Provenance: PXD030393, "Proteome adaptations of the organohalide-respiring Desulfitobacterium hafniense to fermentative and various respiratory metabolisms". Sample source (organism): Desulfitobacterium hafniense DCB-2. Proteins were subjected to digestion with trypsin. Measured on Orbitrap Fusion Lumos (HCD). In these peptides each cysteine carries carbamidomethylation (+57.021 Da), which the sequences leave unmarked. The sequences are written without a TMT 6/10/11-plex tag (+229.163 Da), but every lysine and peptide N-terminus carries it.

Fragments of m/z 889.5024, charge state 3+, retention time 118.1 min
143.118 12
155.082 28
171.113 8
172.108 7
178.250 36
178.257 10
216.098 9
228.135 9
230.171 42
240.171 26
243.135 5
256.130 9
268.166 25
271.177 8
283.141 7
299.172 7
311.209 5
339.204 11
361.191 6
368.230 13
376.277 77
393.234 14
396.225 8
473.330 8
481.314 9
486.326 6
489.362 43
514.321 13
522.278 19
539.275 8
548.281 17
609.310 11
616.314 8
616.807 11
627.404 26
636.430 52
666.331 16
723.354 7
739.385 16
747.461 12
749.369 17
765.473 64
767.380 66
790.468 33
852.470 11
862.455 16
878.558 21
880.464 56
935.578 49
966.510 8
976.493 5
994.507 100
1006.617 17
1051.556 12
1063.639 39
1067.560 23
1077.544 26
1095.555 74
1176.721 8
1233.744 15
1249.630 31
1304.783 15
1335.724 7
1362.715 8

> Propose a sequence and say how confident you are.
{"YESGTLNTPGIAGLGAGIEFIK": "99%"}

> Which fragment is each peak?
143.118 is internal-GI-CO, 155.082 is internal-PG, 171.113 is internal-GI, 216.098 is internal-NT, 228.135 is internal-LN, 230.171 is intact tag, 243.135 is internal-IE, 256.130 is internal-TPG, 268.166 is internal-PGI, 299.172 is internal-GIAG, 339.204 is internal-PGIA, 376.277 is y1, 393.234 is b1, 396.225 is internal-PGIAG, 489.362 is y2, 522.278 is b2, 609.310 is b3, 636.430 is y3, 666.331 is b4, 739.385 is a5, 747.461 is y4-H2O, 749.369 is b5-H2O, 765.473 is y4, 767.380 is b5, 852.470 is a6, 862.455 is b6-H2O, 878.558 is y5, 880.464 is b6, 935.578 is y6, 966.510 is a7, 976.493 is b7-H2O, 994.507 is b7, 1006.617 is y7, 1063.639 is y8, 1067.560 is a8, 1077.544 is b8-H2O, 1095.555 is b8, 1176.721 is y9, 1233.744 is y10, 1249.630 is b10, 1304.783 is y11, 1362.715 is b11

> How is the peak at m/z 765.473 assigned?
The ion observed at m/z 765.473 is y4. It represents the last 4 residues (EFIK), charge 1+.

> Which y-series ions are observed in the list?
y1, y2, y3, y4, y5, y6, y7, y8, y9, y10 and y11.

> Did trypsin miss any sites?
No.

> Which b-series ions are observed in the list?
b1, b2, b3, b4, b5, b6, b7, b8, b10 and b11.